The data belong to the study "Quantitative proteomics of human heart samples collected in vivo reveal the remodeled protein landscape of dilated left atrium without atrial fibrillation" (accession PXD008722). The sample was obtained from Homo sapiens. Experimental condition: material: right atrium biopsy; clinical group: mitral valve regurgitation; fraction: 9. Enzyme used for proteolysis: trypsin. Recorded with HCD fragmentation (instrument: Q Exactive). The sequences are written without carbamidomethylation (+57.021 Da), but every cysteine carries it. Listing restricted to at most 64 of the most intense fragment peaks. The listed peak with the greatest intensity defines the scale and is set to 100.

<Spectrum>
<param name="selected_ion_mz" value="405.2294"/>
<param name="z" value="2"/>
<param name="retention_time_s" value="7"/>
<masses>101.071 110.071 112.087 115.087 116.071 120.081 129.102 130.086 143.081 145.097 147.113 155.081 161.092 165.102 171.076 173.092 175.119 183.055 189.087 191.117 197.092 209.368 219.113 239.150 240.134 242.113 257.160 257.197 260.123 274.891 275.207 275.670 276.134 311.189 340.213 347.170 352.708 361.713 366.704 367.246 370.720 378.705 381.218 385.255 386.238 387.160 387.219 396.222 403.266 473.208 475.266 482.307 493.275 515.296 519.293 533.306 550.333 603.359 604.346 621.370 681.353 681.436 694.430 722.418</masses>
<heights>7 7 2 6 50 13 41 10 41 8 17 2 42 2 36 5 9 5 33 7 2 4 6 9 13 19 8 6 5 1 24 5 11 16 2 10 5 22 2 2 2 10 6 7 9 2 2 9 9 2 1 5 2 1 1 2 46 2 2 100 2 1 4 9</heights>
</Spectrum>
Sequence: STAFQKK
Posterior probability: 99%
Modified residues: none | Formula: C36H60N10O11 | Matched intensity: 74% | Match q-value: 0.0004 | Species: Homo sapiens | Neutral mass: 808.444 Da | Order taken from the database: none
Peaks accounted for: 147.113 y(1) | 275.207 y(2) | 403.266 y(3) | 550.333 y(4) | 275.670 y(4)++ | 621.370 y(5) | 311.189 y(5)++ | 722.418 y(6) | 361.713 y(6)++ | 189.087 b(2) | 260.123 b(3) | 129.102 y(1)-H2O | 130.086 y(1)-NH3 | 257.197 y(2)-H2O | 385.255 y(3)-H2O | 386.238 y(3)-NH3 | 533.306 y(4)-NH3 | 604.346 y(5)-NH3 | 352.708 y(6)-H2O++ | 171.076 b(2)-H2O | 242.113 b(3)-H2O | 161.092 a(2) | 396.222 p-H2O++ | 145.097 internal TA-CO | 155.081 internal TA-H2O | 173.092 internal TA | 191.117 internal AF-CO | 219.113 internal AF | 257.160 internal QK | 276.134 internal FQ | 347.170 internal AFQ | 475.266 internal AFQK | 101.071 imm Q | 120.081 imm F